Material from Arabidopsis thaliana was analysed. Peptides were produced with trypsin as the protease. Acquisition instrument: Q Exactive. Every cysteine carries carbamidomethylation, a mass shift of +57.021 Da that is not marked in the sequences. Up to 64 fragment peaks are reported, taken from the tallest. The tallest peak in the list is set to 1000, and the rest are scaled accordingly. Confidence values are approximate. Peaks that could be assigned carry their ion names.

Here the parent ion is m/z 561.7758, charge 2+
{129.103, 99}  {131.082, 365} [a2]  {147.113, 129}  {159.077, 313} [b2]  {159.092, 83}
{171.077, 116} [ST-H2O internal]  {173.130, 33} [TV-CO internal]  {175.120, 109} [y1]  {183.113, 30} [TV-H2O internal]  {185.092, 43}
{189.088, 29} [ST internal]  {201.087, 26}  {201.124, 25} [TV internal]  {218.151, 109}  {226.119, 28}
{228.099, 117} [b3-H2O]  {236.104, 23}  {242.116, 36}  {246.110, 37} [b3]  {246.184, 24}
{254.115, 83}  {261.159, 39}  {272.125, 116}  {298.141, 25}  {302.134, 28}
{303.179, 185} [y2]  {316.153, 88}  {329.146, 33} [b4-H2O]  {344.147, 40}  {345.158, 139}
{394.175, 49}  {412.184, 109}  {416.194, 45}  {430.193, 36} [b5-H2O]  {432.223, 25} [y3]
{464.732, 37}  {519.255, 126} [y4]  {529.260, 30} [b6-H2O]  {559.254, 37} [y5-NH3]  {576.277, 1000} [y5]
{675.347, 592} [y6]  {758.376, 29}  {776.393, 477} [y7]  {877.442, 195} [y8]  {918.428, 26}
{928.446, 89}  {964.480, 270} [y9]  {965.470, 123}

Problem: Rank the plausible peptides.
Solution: SASTTVGSEQR (almost certain, 99%)